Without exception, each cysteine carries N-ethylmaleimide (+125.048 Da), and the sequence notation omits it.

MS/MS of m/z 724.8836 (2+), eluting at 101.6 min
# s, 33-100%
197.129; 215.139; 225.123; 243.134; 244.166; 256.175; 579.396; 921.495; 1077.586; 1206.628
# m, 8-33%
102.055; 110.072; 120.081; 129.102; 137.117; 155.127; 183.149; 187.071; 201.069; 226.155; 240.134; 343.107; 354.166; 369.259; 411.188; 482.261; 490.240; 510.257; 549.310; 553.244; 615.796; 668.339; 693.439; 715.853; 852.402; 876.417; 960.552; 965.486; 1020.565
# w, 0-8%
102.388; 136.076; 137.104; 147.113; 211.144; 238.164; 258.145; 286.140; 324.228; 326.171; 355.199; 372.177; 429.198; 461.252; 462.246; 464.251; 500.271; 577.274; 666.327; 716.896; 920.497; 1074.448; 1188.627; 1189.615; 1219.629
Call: ELEGVCNPIITK(+8.01) (99%)
Precursor mass error: +3.7 ppm; Backbone bonds with an ion: 9 of 11; Taxon: Drosophila melanogaster; Order not fixed by the main ion series: E1-L2, P8-I9
Labelled peaks: 921.495 = y7 | 215.139 = a2 | 1077.586 = y9 | 1206.628 = y10 | 579.396 = y5 | 225.123 = b2-H2O | 256.175 = y2 | 243.134 = b2 | 102.055 = a1 | 411.188 = b4-H2O | 187.071 = int. EG | 369.259 = y3 | 693.439 = y6 | 1020.565 = y8 | 155.127 = y1 | 354.166 = b3-H2O | 137.117 = y1-H2O | 343.107 = int. CN | 510.257 = b5-H2O | 183.149 = int. PI-CO | 553.244 = int. CNPI | 1188.627 = y10-H2O | 211.144 = int. PI | 238.164 = y2-H2O | 372.177 = b3 | 286.140 = int. EGV | 429.198 = b4 | 461.252 = y7^2+ | 324.228 = int. PII

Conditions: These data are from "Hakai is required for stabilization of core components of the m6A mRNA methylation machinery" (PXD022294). Taxon: Drosophila melanogaster. Sample conditions: strain: S2R+; material: cells; silac mix: Hakai knockdown (heavy) vs lacZ control knockdown (light), forward. The sample was digested using trypsin. Precursors were fragmented using HCD; instrument: Q Exactive Plus.